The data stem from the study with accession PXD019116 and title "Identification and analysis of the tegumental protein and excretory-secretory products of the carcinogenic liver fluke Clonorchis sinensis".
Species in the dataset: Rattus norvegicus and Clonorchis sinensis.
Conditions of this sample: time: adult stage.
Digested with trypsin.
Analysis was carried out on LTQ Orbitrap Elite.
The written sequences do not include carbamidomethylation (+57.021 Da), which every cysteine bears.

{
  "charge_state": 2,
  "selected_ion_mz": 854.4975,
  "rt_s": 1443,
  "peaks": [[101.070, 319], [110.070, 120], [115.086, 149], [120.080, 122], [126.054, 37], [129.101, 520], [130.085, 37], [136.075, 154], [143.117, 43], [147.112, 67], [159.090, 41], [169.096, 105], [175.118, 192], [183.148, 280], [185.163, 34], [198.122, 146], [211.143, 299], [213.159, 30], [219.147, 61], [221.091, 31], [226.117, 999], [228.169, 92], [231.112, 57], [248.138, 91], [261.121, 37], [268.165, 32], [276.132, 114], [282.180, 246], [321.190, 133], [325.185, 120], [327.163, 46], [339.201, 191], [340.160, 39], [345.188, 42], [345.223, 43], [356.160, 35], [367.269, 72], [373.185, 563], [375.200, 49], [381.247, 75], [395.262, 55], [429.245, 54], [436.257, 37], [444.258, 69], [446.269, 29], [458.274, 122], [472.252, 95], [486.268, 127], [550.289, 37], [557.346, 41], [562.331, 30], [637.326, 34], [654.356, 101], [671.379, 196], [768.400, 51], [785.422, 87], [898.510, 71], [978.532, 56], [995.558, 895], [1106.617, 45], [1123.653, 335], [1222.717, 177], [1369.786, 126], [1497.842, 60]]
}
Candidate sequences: {"LPQFVKPLNPQTGLR": "99%"}
Modified residues: none
Precursor mass error: -1.6 ppm
Matched intensity: 74%
Cleavages seen: 11 of 14
Observed mass: 1706.980 Da
Marked peaks:
101.070: Q immonium
120.080: F immonium
175.118: y1
183.148: a2
198.122: int(PQ-CO)
211.143: b2
226.117: int(PQ)
228.169: int(VK)
248.138: int(QF-CO)
276.132: int(QF)
321.190: b3-H2O
325.185: int(PLN)
327.163: int(PQT)
339.201: b3
340.160: int(NPQ)
345.223: y3
373.185: int(PQF)
375.200: int(QFV)
429.245: y4-NH3
446.269: y4
458.274: a4
472.252: int(PQFV)
486.268: b4
562.331: y10^2
654.356: y6-NH3
671.379: y6
768.400: y7-NH3
785.422: y7
898.510: y8
978.532: y9-NH3
995.558: y9
1106.617: y10-NH3
1123.653: y10
1222.717: y11
1369.786: y12
1497.842: y13